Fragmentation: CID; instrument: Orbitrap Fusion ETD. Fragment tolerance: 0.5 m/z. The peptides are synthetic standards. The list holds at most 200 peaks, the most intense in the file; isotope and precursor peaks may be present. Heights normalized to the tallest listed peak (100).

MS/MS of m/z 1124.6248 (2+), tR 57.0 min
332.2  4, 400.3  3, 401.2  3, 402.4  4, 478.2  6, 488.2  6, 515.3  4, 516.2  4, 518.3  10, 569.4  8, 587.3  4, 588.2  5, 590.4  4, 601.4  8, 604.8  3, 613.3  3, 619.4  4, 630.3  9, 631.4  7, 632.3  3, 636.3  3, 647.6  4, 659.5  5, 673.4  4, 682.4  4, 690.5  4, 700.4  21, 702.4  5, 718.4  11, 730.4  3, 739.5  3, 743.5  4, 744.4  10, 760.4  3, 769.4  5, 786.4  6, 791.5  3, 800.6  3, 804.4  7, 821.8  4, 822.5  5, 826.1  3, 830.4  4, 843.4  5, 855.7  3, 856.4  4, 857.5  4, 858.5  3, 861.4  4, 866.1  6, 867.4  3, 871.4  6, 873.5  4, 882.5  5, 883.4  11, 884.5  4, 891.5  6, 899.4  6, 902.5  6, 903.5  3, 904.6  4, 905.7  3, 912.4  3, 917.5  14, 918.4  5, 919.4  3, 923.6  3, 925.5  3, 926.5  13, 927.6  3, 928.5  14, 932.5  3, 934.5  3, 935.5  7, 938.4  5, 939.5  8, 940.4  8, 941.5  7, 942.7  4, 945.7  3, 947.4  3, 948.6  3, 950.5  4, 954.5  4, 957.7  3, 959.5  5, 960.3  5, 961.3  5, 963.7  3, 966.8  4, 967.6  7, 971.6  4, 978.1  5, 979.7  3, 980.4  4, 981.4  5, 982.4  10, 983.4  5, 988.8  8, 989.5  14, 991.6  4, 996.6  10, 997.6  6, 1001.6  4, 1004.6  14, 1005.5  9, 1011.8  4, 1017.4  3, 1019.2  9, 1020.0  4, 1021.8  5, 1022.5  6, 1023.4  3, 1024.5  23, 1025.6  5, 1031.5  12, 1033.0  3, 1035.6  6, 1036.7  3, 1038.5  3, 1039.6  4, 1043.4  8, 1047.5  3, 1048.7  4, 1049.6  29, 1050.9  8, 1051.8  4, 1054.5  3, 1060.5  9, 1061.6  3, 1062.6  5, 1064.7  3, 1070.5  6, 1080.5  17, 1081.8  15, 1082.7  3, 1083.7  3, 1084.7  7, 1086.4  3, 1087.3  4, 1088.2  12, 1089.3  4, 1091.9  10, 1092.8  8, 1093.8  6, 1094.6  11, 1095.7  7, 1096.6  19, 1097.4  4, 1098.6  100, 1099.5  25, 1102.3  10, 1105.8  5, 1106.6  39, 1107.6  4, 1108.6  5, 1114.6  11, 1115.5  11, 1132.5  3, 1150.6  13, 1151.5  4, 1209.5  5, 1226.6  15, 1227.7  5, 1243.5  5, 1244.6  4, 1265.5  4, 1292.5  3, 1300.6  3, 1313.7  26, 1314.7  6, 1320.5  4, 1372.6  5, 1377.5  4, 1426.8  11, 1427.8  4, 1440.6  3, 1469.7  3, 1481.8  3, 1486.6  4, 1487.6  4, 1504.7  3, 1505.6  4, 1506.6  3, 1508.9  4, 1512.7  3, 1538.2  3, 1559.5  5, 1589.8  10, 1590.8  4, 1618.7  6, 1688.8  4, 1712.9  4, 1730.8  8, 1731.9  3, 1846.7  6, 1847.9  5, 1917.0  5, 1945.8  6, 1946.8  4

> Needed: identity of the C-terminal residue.
K, that is, lysine.

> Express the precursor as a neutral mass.
First m/z − 1.00728, then × 2: 2247.235 Da.

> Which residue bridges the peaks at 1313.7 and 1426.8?
The spacing of 113.1 matches leucine or isoleucine (L/I), whose residue mass is 113.1.

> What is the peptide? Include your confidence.
LLTTMVYLSQPGTVLLWANK (confidence 0.99)

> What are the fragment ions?
332.2: y3
401.2: a4
518.3: y4
613.3: y5-H2O
744.4: y6
804.4: b7-H2O
843.4: y7
917.5: b8-H2O
918.4: b8-H2O+i
926.5: y8-H2O
927.6: y8-H2O+i
935.5: b8
1001.6: y9
1004.6: b9-H2O
1005.5: b9-H2O+i
1022.5: b9
1023.4: b9+i
1098.6: y10
1099.5: y10+i
1115.5: precursor-H2O^2
1150.6: b10
1151.5: b10+i
1226.6: y11
1227.7: y11+i
1313.7: y12
1314.7: y12+i
1426.8: y13
1427.8: y13+i
1504.7: b14
1589.8: y14
1590.8: y14+i
1688.8: y15
1712.9: b16-H2O
1917.0: b17